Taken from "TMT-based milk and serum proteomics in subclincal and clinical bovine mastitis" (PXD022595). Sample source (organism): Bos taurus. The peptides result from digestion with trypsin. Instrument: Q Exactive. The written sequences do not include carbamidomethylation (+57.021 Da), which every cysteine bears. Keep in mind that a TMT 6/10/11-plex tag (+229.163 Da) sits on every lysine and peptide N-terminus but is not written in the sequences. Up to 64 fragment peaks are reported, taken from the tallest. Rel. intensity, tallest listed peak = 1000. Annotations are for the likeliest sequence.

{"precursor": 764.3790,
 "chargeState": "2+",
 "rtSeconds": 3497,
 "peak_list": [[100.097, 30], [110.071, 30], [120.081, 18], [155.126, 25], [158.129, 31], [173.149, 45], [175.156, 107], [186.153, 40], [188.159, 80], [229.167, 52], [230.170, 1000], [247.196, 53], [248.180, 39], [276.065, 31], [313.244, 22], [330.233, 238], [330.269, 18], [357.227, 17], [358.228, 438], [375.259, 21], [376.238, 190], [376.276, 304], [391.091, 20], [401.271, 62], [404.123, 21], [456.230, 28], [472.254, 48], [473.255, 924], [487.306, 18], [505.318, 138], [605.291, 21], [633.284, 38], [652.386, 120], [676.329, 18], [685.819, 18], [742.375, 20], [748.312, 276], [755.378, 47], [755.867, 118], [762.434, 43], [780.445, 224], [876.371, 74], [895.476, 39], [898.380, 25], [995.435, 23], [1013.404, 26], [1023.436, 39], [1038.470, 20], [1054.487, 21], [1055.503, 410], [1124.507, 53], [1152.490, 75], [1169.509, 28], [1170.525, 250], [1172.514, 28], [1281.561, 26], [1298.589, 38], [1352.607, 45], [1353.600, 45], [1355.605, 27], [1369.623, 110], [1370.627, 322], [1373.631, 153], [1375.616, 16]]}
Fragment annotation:
m/z 376.276: y1
m/z 505.318: y2
m/z 652.386: y3
m/z 780.445: y4
m/z 895.476: y5
m/z 1055.503: y6
m/z 1170.525: y7
m/z 358.228: b1
m/z 473.255: b2
m/z 633.284: b3
m/z 748.312: b4
m/z 876.371: b5
m/z 1023.436: b6
m/z 1152.490: b7
m/z 487.306: y2-H2O
m/z 762.434: y4-H2O
m/z 1038.470: y6-NH3
m/z 456.230: b2-NH3
m/z 330.233: a1
m/z 605.291: a3
m/z 755.378: precursor-H2O++
m/z 755.867: precursor-NH3++
m/z 276.065: int. N(+0.98)C
m/z 391.091: int. N(+0.98)CD
m/z 404.123: int. CDQ
m/z 120.081: imm(F)
m/z 230.170: cleaved tag
Peptide: QN(+0.98)CDQFEK (99%)
Modified residues: deamidation on N2; Formula: C59[13C]8H104N14[15N]2O22S; Theoretical neutral mass: 1526.7441 Da; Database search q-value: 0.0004